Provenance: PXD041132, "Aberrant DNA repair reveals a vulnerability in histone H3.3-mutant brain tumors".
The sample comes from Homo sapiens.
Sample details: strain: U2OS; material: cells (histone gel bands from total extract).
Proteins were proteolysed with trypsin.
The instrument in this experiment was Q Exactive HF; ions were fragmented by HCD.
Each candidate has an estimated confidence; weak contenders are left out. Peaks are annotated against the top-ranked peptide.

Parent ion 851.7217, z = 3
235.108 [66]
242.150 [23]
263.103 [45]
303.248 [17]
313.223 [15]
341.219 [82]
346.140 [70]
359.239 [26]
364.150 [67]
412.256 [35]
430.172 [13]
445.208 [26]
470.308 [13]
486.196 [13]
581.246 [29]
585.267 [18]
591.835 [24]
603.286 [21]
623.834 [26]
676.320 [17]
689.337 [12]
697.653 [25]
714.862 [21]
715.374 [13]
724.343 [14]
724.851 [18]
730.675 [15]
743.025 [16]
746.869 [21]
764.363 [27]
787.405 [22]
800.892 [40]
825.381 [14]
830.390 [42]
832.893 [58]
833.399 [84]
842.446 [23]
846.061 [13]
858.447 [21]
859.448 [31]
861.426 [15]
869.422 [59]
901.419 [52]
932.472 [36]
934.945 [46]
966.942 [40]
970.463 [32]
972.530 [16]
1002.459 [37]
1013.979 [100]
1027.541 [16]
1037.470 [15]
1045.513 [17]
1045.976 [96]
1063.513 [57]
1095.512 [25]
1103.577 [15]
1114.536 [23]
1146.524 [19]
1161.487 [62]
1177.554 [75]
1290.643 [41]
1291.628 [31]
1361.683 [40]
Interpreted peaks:
623.834: y_9 2+
1361.683: y_10
746.869: y_11 2+
832.893: y_13 2+
901.419: y_14 2+
966.942: y_15 2+
1002.459: y_16 2+
1045.976: y_17 2+
1095.512: y_18 2+
730.675: y_18 3+
764.363: y_19 3+
263.103: b_2
364.150: b_3
470.308: y_4-CH4SO
591.835: y_9-CH4SO 2+
800.892: y_13-CH4SO 2+
869.422: y_14-CH4SO 2+
934.945: y_15-CH4SO 2+
970.463: y_16-CH4SO 2+
1013.979: y_17-CH4SO 2+
1037.470: y_17-NH3 2+
1063.513: y_18-CH4SO 2+
346.140: b_3-H2O
445.208: b_4-H2O
235.108: a_2
830.390: prec-CH4SO 3+
833.399: y_13 2+ 13C
First choice: DFTVSAMHGDMDQK[Propionyl]ERDVIM[Oxidation]R
Probability: 0.80
Could also be: none of these - 0.20
Precursor neutral mass: 2552.143 Da